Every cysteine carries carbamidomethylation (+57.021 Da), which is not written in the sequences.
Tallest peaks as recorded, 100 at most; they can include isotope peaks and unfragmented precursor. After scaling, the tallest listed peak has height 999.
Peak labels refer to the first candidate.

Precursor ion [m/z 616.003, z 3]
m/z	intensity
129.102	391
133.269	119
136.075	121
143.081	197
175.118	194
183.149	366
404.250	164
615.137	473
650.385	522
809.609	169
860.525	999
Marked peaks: y(4) = 404.250; y(6) +FV = 650.385; y(8) +PI = 860.525; b(2) +AA = 143.081; y(1)-H2O = 129.102
Candidate: AAEDAVKEATPIFVSAVK
Certainty: 0.60
Next best: none close

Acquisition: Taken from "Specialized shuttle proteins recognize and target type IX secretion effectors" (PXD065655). The material is from Flavobacterium johnsoniae. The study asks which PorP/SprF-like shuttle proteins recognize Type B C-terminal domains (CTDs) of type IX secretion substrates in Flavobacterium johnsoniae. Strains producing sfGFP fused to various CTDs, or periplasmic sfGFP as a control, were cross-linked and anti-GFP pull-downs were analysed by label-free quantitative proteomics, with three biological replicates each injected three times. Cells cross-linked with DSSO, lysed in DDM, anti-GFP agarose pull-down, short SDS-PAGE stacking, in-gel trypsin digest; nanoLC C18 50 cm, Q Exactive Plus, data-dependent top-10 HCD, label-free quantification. The sample: strain: CJ1827 (streptomycin-resistant derivative of ATCC 17061); material: cell lysate; medium: Casitone Yeast Extract (CYE); extract: anti-GFP co-immunoprecipitation after DSSO cross-linking. Protein cleavage by trypsin. Which instrument? Q Exactive Plus. Fragment m/z values are singly charged equivalents where a charge could be assigned, and as recorded otherwise.